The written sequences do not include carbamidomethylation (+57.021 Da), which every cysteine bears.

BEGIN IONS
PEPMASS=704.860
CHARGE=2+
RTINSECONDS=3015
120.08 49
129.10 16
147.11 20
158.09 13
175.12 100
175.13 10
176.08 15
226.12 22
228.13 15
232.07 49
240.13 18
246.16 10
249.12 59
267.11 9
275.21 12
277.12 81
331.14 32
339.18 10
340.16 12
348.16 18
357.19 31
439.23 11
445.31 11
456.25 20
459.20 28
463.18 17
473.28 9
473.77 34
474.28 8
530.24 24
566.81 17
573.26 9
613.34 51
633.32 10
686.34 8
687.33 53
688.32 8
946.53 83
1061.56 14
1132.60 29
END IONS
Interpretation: FEADPQFEAVKK, firm, 99%
Mods: none
Bonds covered: 6 of 11
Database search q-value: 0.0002
From protein: Alpha-1,4 glucan phosphorylase (AXG93_4145s1050, A0A176WM91)
Position in protein: 844-855
Order not fixed by the main ion series: F1-E2, P5-E8, A9-V10
Fragment matches: immonium F at 120.08, y1-H2O+ at 129.10, y1+ at 147.11, int PQ at 226.12, a2+ at 249.12, y2+ at 275.21, b2+ at 277.12, b3+ at 348.16, y4+ at 445.31, b4+ at 463.18, y8++ at 473.77, y10++ at 566.81, y8+ at 946.53, y9+ at 1061.56, y10+ at 1132.60

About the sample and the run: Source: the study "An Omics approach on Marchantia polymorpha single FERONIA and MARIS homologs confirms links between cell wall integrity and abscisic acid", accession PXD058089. The origin of the sample is Marchantia polymorpha. The protease used was trypsin. Acquired on Q Exactive Plus with HCD.